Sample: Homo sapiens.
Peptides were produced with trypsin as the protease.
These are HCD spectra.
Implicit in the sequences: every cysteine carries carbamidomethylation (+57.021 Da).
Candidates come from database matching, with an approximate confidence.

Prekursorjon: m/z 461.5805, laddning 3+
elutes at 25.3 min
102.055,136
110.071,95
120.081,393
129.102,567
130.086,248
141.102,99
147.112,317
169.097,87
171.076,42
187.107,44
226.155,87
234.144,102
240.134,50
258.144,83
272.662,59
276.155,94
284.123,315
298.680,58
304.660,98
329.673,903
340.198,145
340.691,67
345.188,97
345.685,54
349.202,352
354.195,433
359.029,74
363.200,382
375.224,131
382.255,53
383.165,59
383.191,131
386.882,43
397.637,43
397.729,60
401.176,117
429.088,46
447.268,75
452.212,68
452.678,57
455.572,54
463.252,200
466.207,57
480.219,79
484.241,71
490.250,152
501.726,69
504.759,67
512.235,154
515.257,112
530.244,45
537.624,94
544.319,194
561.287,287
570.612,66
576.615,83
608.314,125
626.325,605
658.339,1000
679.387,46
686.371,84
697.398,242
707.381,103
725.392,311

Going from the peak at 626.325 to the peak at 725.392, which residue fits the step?
Gap: 99.067 | Match: valine (V) | Residue mass: 99.068

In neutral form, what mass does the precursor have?
(m/z − 1.00728) × 3 = 1381.720 Da.

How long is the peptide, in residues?
It contains 12 residues.

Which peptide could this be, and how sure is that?
EDRPKVPADVEK
Probability correct: 99%
Close rivals: none

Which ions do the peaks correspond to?
m/z 102.055: a1
m/z 129.102: y1-H2O
m/z 130.086: y1-NH3
m/z 141.102: int(PA-CO)
m/z 147.112: y1
m/z 169.097: int(PA)
m/z 226.155: int(PK)
m/z 258.144: y2-H2O
m/z 276.155: y2
m/z 284.123: int(PAD)
m/z 304.660: b5-H2O^2
m/z 329.673: y6^2
m/z 354.195: b6-H2O^2
m/z 363.200: b6^2
m/z 375.224: y3
m/z 382.255: int(RPK)
m/z 383.165: b3-H2O
m/z 383.191: int(VPAD)
m/z 401.176: b3
m/z 455.572: precursor-H2O^3
m/z 480.219: b4-H2O
m/z 490.250: y4
m/z 504.759: b9^2
m/z 512.235: int(PADVE)
m/z 561.287: y5
m/z 608.314: b5-H2O
m/z 626.325: b5
m/z 658.339: y6
m/z 697.398: a6
m/z 707.381: b6-H2O
m/z 725.392: b6

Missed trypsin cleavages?
1 found, after K5.

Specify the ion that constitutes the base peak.
The peak at m/z 658.339 is y6: the last 6 residues (PADVEK), charge 1+.

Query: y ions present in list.
y1, y2, y3, y4, y5 and y6.

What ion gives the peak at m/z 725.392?
m/z: 725.392 | Ion: b6 | Description: the first 6 residues (EDRPKV), charge 1+